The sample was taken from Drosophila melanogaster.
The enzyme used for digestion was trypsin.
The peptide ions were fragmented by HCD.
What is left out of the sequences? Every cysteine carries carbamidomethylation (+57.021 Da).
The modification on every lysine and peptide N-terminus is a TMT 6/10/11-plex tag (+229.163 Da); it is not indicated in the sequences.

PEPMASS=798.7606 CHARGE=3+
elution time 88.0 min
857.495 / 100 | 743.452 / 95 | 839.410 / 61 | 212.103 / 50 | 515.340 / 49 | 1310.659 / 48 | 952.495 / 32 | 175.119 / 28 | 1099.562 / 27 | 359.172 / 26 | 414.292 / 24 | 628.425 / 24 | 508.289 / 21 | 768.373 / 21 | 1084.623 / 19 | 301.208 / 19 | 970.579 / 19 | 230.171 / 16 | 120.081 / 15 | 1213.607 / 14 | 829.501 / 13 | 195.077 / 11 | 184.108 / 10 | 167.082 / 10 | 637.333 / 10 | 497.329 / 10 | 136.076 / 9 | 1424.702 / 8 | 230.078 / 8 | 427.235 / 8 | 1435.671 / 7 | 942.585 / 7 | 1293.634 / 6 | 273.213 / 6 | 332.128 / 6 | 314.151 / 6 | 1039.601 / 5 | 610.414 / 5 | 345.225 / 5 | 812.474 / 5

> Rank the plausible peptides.
ALTLDNINPNFIAMEYAVR
Confidence in the match: 99%
Competing matches: none in contention

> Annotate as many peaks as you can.
| m/z | ion |
|---|---|
| 857.495 | b6 |
| 743.452 | b5 |
| 839.410 | y7 |
| 212.103 | int. NP |
| 515.340 | b3 |
| 1310.659 | y11 |
| 952.495 | y8 |
| 175.119 | y1 |
| 1099.562 | y9 |
| 359.172 | int. PNF |
| 414.292 | b2 |
| 628.425 | b4 |
| 508.289 | y4 |
| 768.373 | y6 |
| 1084.623 | b8 |
| 301.208 | b1 |
| 970.579 | b7 |
| 230.171 | whole tag |
| 120.081 | F immonium |
| 1213.607 | y10 |
| 829.501 | a6 |
| 184.108 | int. NP-CO |
| 637.333 | y5 |
| 497.329 | b3-H2O |
| 136.076 | Y immonium |
| 1424.702 | y12 |
| 230.078 | int. DN |
| 942.585 | a7 |
| 1293.634 | y11-NH3 |
| 273.213 | a1 |
| 332.128 | int. AME |
| 610.414 | b4-H2O |
| 345.225 | y3 |

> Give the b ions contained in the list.
b1, b2, b3, b4, b5, b6, b7 and b8.

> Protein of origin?
alanine transaminase (Alat, Q9VYD9), residues 100 to 118.